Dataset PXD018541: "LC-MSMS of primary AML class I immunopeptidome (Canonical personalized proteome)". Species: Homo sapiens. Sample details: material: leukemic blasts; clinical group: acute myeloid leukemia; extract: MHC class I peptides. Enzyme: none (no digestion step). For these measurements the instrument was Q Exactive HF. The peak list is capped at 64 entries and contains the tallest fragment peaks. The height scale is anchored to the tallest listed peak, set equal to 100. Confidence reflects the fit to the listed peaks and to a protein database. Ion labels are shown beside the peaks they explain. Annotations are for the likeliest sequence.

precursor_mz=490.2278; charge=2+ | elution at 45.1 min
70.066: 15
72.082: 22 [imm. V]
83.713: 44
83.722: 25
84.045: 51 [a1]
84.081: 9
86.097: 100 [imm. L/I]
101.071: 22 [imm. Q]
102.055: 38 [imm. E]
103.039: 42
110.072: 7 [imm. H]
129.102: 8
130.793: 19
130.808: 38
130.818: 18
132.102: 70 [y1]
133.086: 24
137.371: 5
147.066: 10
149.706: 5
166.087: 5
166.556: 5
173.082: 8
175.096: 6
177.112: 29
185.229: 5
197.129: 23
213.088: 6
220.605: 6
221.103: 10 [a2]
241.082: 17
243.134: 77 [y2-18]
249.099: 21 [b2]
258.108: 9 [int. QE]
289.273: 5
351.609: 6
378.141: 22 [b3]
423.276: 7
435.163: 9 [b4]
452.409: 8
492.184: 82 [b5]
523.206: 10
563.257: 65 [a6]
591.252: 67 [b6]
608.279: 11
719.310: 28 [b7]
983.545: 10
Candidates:
1. [Gln->pyro-Glu]-QHEGGVQEL | very high, 99%
Modifications: cyclisation to pyroglutamate on the N-terminus; Elemental formula: C41H62N12O16; Monoisotopic mass: 978.4407 Da; Intensity explained: 62%; Bonds covered: 7 of 8; Protein: Nuclear migration protein nudC (NUDC, Q9Y266); Protein positions: 20-28; Stretches of unproven order: Q1-H2